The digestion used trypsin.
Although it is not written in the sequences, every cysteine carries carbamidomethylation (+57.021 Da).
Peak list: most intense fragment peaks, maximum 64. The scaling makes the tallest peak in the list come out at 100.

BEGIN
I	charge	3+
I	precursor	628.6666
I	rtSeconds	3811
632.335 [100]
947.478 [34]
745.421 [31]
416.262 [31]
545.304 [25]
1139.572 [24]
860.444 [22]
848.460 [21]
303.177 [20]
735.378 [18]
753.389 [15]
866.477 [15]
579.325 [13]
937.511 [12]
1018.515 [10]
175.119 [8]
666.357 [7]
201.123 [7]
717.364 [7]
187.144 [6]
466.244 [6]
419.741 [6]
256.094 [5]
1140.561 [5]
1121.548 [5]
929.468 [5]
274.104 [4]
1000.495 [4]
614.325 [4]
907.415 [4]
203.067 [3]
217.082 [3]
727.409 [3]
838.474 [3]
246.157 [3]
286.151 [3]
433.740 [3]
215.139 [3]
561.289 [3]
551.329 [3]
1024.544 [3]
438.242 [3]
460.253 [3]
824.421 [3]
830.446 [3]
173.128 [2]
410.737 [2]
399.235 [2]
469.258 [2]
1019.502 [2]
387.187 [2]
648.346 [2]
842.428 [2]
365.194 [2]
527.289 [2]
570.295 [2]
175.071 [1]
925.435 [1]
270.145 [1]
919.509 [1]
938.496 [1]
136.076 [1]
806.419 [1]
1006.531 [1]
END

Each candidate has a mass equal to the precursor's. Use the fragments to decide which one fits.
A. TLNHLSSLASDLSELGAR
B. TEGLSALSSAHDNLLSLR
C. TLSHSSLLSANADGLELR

The answer is A, TLNHLSSLASDLSELGAR.

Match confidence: confident
Annotated peaks:
173.13,internal LS-CO
175.07,internal SS
175.12,y(1)
187.14,a(2)
201.12,internal LS
203.07,internal SD
215.14,b(2)
217.08,internal SE
246.16,y(2)
256.09,internal ASD-H2O
274.10,internal ASD
286.15,y(3)-NH3
303.18,y(3)
365.19,internal LNH
387.19,internal LASD
399.24,y(4)-NH3
416.26,y(4)
433.74,b(8)++
460.25,b(9)-H2O++
466.24,b(4)
469.26,b(9)++
527.29,y(5)-H2O
545.30,y(5)
551.33,a(5)
579.33,b(5)
614.33,y(6)-H2O
632.34,y(6)
648.35,b(6)-H2O
666.36,b(6)
727.41,y(7)-H2O
735.38,b(7)-H2O
745.42,y(7)
753.39,b(7)
838.47,a(8)
848.46,b(8)-H2O
860.44,y(8)
866.48,b(8)
929.47,y(9)-H2O
937.51,b(9)
947.48,y(9)
1006.53,b(10)-H2O
1018.52,y(10)
1024.54,b(10)
1139.57,b(11)